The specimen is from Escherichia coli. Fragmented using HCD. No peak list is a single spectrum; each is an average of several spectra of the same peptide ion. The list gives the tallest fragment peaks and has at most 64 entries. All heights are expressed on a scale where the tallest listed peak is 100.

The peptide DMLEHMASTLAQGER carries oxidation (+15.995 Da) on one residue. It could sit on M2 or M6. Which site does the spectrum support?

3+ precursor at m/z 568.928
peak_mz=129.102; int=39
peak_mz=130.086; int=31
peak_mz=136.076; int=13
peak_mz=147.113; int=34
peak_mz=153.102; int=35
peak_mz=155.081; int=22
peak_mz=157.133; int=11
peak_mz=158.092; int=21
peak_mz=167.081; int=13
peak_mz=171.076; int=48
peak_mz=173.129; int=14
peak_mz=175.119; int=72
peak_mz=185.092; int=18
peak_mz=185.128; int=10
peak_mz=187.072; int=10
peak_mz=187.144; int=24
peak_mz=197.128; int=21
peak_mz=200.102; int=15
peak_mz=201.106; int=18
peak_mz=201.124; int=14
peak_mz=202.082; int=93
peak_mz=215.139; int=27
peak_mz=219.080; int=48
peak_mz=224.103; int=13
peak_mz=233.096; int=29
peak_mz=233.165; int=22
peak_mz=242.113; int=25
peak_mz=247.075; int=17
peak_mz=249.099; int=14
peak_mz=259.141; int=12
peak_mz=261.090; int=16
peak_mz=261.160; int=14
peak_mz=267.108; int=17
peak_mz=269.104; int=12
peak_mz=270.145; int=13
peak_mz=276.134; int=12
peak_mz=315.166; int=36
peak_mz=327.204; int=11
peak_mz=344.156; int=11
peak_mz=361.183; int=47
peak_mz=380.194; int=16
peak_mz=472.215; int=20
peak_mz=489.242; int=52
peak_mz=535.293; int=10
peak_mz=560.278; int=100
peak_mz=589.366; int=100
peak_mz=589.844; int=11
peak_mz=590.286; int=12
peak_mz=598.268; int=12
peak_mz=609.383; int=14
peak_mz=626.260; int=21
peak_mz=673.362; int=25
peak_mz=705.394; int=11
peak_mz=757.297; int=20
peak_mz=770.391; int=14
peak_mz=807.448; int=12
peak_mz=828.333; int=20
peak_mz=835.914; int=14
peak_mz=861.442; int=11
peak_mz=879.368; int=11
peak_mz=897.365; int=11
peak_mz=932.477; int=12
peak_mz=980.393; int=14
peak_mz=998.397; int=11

The site is M6, and the peptide is written DMLEHM(ox)ASTLAQGER. Supporting ion data: b(2) at 247.075 and b(5) at 626.260. Fit: M6, not M2.

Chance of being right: 0.99
Peaks accounted for: y(1) at 175.119 | y(3) at 361.183 | y(4) at 489.242 | y(5) at 560.278 | y(6) at 673.362 | y(8) at 861.442 | y(9) at 932.477 | b(2) at 247.075 | b(5) at 626.260 | y(1)-NH3 at 158.092 | y(3)-NH3 at 344.156 | y(4)-NH3 at 472.215 | a(2) at 219.080 | a(5) at 598.268 | LEH internal at 380.194